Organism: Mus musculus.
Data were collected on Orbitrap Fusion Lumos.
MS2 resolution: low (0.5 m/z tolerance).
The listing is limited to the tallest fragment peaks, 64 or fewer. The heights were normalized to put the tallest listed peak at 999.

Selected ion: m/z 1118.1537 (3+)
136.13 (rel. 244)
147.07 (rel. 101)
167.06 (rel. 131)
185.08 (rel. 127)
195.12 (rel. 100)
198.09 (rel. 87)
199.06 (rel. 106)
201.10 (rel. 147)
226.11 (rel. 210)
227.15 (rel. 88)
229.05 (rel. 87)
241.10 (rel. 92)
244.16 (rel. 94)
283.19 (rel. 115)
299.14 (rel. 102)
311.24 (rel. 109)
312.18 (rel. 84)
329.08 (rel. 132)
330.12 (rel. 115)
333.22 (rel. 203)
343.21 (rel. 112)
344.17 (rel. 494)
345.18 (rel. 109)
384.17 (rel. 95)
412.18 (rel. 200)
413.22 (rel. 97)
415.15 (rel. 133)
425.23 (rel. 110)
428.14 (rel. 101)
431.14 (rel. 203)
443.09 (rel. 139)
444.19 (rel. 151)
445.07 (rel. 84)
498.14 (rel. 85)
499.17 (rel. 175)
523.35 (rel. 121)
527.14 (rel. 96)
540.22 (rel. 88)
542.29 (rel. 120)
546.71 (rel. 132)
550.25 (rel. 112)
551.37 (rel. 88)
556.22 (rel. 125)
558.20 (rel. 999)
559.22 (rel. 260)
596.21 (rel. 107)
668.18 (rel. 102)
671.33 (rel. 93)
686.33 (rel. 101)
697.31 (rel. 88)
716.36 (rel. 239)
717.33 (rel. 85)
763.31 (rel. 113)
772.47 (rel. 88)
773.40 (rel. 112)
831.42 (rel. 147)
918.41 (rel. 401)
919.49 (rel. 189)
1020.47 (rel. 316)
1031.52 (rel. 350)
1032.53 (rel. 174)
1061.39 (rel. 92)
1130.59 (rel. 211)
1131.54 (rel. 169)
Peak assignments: no assignments
Assignment: no confident match
Neutral mass: 3351.439 Da